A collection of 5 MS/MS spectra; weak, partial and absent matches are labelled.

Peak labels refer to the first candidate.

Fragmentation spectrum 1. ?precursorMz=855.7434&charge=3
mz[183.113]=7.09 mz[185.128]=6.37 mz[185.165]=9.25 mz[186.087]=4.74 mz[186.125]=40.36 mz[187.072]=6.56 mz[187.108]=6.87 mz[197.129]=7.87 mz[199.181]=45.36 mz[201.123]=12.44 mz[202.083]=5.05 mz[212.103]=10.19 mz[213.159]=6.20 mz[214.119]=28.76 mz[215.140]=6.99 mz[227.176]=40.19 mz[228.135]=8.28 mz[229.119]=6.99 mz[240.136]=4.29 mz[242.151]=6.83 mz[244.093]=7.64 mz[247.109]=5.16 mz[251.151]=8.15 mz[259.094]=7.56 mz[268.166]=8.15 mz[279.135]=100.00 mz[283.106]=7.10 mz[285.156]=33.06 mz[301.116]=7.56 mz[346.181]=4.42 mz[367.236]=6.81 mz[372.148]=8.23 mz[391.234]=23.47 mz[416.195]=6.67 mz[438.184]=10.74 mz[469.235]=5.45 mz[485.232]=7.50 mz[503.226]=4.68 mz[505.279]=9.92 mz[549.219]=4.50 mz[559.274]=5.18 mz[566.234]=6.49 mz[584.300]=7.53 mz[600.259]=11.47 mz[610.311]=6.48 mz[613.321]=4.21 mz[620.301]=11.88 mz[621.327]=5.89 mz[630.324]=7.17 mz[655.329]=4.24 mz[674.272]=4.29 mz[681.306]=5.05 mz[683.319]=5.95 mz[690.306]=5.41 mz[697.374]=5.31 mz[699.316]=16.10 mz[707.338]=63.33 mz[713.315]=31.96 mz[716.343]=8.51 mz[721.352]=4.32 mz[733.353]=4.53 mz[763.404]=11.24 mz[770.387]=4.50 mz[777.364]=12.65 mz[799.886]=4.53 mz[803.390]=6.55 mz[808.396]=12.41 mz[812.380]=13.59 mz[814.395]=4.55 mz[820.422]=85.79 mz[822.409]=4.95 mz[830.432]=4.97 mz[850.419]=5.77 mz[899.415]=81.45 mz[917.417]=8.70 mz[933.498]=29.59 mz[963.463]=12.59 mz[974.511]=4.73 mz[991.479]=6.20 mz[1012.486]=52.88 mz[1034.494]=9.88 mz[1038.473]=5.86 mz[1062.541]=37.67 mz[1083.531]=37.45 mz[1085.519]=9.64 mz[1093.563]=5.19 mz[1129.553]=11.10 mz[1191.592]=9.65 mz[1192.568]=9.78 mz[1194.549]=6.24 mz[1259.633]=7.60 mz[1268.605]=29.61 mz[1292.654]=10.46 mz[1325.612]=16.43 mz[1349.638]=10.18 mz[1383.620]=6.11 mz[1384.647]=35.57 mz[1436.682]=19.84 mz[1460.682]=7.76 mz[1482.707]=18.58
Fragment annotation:
mz,ion
391.23,y3
505.28,y4
620.30,y5
707.34,y6
820.42,y7
933.50,y8
1062.54,y9
1191.59,y10
1292.65,y11
1349.64,y12
1436.68,y13
214.12,b2
285.16,b3
416.20,b4
716.34,b7
690.31,y6-NH3
803.39,y7-NH3
699.32,b7-NH3
186.13,a2
301.12,N(deam)GQ internal
Ranking:
1) NVAMNSVIN(deam)GQSGTEEIISDNPFK (prob. 0.80)
Precursor neutral mass: 2564.208 Da

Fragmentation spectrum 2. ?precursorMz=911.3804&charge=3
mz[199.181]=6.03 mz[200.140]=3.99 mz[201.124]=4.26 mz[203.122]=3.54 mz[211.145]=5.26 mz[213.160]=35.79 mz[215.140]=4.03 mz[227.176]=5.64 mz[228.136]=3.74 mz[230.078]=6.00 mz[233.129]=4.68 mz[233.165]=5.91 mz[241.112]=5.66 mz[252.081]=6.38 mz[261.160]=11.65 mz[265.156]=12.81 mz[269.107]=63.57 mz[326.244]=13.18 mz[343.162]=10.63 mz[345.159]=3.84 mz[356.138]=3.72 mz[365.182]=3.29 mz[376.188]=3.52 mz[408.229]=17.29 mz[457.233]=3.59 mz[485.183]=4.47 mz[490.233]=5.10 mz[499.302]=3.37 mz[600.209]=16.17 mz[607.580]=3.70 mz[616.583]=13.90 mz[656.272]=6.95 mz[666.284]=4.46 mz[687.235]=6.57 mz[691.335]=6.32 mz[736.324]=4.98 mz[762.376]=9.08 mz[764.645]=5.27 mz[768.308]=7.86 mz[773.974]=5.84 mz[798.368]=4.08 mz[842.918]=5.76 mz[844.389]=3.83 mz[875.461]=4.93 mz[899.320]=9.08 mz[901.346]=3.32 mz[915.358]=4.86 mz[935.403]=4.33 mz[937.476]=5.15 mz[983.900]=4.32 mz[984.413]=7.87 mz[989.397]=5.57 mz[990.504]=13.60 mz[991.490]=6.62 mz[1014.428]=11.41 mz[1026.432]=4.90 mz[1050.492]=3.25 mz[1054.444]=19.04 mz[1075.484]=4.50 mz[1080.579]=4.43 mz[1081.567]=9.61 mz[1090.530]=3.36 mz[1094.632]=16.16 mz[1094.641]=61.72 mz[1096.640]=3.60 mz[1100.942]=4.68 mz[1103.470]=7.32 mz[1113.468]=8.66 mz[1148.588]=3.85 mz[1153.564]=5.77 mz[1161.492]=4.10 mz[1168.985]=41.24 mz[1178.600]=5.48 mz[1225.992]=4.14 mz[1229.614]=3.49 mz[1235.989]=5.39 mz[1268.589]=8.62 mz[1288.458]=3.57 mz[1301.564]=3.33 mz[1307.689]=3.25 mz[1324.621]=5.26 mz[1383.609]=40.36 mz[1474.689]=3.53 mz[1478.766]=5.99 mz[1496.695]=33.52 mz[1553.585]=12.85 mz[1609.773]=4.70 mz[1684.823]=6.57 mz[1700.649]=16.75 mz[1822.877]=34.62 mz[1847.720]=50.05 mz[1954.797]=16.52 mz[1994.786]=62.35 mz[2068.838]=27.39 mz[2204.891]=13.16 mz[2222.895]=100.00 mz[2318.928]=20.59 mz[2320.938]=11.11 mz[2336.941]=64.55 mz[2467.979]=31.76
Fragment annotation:
mz,ion
265.16,y2
269.11,b2
356.14,b3
485.18,b4
600.21,b5
687.24,b6
899.32,b8
1288.46,b11
1553.59,b13
1700.65,b14
1847.72,b15
1994.79,b16
1054.44,b17++
2222.90,b18
2336.94,b19
2467.98,b20
915.36,b15-H2O++
2204.89,b18-H2O
2318.93,b19-H2O
1225.99,b20-NH3++
241.11,a2
230.08,DN internal
233.17,FL-CO internal
261.16,FL internal
343.16,LDN internal
345.16,NMV internal
376.19,FLD internal
408.23,FFL internal
490.23,FLDN internal
Ranking:
1) MHSEDSPDHHDHQFFFLDNMVF (prob. 0.99)
Protein: Hemopexin (hpx, Q6PHG2)
Precursor neutral mass: 2731.119 Da

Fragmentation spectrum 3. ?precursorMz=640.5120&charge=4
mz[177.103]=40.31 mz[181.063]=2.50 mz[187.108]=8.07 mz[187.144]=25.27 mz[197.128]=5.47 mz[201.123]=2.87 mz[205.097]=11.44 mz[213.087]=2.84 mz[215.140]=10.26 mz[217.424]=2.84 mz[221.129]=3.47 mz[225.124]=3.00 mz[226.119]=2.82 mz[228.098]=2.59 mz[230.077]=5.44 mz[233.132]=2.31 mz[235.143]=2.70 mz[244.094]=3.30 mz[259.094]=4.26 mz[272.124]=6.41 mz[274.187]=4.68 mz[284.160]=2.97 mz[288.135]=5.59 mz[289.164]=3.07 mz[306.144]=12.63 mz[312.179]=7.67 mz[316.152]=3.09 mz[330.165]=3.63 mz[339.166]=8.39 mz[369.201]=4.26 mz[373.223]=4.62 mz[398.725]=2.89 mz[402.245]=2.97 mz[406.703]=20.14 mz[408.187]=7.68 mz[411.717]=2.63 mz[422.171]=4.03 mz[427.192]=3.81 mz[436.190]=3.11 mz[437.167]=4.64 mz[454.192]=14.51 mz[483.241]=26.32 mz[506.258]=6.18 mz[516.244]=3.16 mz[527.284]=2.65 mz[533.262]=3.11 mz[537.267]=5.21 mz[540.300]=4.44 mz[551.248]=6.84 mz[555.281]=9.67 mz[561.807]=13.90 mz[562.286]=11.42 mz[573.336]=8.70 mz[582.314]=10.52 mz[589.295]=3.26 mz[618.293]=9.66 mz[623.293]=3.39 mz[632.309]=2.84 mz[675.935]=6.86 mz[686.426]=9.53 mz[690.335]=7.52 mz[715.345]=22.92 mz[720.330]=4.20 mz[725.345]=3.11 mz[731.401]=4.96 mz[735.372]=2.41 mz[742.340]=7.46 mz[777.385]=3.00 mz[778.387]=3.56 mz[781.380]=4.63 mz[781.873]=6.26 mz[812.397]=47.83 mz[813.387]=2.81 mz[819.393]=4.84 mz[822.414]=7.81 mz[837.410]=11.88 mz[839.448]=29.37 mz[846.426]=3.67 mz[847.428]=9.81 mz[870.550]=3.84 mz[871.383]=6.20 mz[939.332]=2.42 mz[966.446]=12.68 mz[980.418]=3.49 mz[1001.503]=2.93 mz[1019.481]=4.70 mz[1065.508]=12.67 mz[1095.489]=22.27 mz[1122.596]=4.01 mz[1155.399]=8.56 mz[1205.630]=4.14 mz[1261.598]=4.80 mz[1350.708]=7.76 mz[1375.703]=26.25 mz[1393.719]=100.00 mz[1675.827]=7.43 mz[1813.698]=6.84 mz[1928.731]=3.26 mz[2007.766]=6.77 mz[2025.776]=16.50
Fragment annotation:
mz,ion
312.18,y2
483.24,y4
582.31,y5
742.34,y6
871.38,y7
436.19,y7++
1813.70,y15
1928.73,y16
2025.78,y17
675.94,y17+++
205.10,b2
306.14,b3
427.19,y7-H2O++
2007.77,y17-H2O
288.14,b3-H2O
516.24,b5-H2O
177.10,a2
330.17,TLD internal
Ranking:
1) GFTLDPN(deam)GQHC(cam)EDTDEC(cam)VGNHR (prob. 0.85)
Protein: Fibrillin-1 (fbn1, A0AC58HW06)
Precursor neutral mass: 2558.019 Da

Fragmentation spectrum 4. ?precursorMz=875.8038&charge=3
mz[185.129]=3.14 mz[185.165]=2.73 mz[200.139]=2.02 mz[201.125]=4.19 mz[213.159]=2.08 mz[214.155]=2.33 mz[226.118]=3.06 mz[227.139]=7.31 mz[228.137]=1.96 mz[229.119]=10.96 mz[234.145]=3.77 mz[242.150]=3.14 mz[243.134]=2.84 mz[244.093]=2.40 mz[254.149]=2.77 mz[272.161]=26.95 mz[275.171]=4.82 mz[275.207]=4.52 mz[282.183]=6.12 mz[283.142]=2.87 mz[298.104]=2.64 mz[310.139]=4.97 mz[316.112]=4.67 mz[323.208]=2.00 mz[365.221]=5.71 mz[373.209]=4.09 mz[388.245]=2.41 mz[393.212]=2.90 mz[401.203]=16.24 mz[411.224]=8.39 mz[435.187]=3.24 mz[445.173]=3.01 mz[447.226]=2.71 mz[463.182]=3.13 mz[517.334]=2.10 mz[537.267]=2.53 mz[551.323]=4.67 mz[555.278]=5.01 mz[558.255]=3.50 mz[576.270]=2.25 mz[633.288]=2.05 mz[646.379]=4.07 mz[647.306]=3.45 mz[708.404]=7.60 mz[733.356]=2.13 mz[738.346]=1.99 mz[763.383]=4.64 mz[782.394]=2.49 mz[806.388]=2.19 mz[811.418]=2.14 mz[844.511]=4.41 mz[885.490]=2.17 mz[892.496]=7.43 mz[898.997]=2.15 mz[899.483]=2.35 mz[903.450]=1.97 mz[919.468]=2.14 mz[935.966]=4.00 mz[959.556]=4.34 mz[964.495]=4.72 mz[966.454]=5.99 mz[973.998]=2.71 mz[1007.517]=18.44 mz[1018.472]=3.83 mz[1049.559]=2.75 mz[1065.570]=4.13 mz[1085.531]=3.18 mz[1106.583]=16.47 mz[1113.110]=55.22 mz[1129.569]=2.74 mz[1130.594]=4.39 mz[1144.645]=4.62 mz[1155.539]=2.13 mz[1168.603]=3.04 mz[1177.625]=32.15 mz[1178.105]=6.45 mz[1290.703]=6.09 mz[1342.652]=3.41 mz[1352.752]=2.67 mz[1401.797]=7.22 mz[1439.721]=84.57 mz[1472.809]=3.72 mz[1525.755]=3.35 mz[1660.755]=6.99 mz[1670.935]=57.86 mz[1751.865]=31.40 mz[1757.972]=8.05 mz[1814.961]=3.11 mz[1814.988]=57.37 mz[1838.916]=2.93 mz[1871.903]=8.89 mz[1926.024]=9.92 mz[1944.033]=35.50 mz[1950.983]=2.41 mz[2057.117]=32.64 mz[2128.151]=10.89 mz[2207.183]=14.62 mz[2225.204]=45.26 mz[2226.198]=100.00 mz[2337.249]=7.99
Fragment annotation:
mz,ion
275.21,y2
517.33,y4
646.38,y5
844.51,y7
1401.80,y12
1670.94,y15
1757.97,y16
1814.99,y17
1944.03,y18
2057.12,y19
2128.15,y20
2225.20,y21
1113.11,y21++
1177.63,y22++
272.16,b3
401.20,b4
811.42,b8
899.00,y17-H2O++
899.48,y17-NH3++
1926.02,y18-H2O
2207.18,y21-H2O
254.15,b3-H2O
373.21,a4
185.13,AL internal
201.13,SL internal
229.12,VE internal
243.13,LE internal
282.18,PAL internal
411.22,EPAL internal
555.28,PALEGS internal
2226.20,y21 iso1
Ranking:
1) TAVEPALEGSPTAGSLK(cam)DVVEELKK (prob. 0.75)
Precursor neutral mass: 2624.390 Da

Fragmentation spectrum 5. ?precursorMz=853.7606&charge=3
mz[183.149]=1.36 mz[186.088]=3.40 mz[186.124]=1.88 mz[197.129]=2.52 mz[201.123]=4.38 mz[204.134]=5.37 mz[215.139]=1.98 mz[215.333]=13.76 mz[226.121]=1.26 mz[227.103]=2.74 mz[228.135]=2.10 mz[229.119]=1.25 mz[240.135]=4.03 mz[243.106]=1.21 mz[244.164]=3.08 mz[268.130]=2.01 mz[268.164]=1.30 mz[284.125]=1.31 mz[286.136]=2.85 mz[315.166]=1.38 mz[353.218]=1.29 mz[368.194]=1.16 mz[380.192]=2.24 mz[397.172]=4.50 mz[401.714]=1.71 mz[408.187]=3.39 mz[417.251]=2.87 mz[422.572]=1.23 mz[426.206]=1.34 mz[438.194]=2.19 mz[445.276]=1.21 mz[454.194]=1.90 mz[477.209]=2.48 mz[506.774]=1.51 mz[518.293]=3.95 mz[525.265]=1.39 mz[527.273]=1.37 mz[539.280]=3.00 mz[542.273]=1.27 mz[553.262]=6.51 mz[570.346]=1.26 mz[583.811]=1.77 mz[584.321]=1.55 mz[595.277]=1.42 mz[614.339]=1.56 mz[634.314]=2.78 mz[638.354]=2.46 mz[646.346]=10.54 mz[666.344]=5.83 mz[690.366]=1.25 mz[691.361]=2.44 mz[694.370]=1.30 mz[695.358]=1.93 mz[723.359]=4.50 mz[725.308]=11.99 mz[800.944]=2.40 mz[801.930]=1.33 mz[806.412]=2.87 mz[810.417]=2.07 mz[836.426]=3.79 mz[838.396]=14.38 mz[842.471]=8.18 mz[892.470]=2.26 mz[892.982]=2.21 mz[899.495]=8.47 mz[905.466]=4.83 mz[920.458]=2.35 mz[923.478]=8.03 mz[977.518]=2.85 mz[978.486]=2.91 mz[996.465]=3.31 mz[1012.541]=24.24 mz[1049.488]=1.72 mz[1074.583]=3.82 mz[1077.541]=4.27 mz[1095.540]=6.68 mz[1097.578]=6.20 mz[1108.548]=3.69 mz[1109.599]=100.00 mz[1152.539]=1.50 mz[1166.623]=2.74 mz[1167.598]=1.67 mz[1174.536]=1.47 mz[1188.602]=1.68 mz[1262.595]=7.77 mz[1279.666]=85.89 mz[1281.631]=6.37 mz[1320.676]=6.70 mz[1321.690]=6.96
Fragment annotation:
mz,ion
204.13,y2
417.25,y5
518.29,y6
646.35,y8
842.47,y10
899.50,y11
1012.54,y12
506.77,y12++
1109.60,y13
1166.62,y14
583.81,y14++
1279.67,y15
725.31,b8
838.40,b9
996.47,b11
1095.54,b12
1152.54,b13
186.12,y2-H2O
315.17,y8-NH3++
695.36,y16-H2O++
1262.60,b14-H2O
186.09,GQ internal
197.13,PV internal
201.12,TV internal
227.10,PE internal
228.14,VGA internal
268.13,P(ox)GP internal
284.13,GPE internal
397.17,P(ox)GPE internal
438.19,P(ox)GPP(ox)G internal
454.19,P(ox)GPEG internal
553.26,P(ox)GPEGV internal
Ranking:
1) GDP(ox)GPEGVLGTVGQP(ox)GPP(ox)GPVGATGGVGK (prob. 0.65)
Precursor neutral mass: 2558.260 Da

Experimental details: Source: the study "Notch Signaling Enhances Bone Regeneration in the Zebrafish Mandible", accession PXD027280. organism=Danio rerio. Protease used: trypsin. These spectra were measured on Q Exactive HF. Peaks come from MaxQuant's processed lists, in which most multiply charged fragments are given as 1+.